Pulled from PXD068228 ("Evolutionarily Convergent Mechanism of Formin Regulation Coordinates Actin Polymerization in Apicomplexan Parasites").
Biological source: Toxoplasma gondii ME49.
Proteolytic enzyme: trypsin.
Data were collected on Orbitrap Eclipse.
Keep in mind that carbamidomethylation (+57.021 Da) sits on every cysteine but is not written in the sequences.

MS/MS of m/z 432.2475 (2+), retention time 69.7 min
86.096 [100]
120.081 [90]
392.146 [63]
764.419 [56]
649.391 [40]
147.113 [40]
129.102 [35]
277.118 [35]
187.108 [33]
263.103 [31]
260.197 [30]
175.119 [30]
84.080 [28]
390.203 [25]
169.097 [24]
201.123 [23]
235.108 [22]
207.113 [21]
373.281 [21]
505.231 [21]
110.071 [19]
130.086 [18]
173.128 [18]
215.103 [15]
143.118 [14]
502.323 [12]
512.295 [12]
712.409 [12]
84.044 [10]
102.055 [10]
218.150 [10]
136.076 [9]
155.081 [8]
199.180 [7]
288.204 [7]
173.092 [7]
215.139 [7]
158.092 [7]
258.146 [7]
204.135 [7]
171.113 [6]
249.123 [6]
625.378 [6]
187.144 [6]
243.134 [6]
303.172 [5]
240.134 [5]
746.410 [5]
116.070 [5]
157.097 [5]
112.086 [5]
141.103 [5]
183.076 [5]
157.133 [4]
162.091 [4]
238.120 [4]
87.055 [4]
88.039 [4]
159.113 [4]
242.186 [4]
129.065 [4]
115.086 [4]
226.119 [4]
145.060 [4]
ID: VDFELLK
Match probability: 0.99
Monoisotopic mass: 862.4800 Da; Mass error: +0.5 ppm; Backbone bonds with an ion: 6 of 6; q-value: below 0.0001; Neutral mass: 862.480 Da; Order taken from the database: none
Fragment annotation:
84.044 Imm-E-18
84.080 Imm-K-17
86.096 Imm-L/I
88.039 Imm-D
102.055 Imm-E
120.081 Imm-F
129.102 y(1)-18
130.086 y(1)-17
147.113 y(1)
187.108 a(2)
215.103 b(2)
215.139 internal-EL-28
235.108 internal-DF-28
242.186 y(2)-18
243.134 internal-EL
249.123 internal-FE-28
260.197 y(2)
263.103 internal-DF
277.118 internal-FE
373.281 y(3)
390.203 internal-FEL
392.146 internal-DFE
502.323 y(4)
505.231 internal-DFEL
649.391 y(5)
746.410 y(6)-18
764.419 y(6)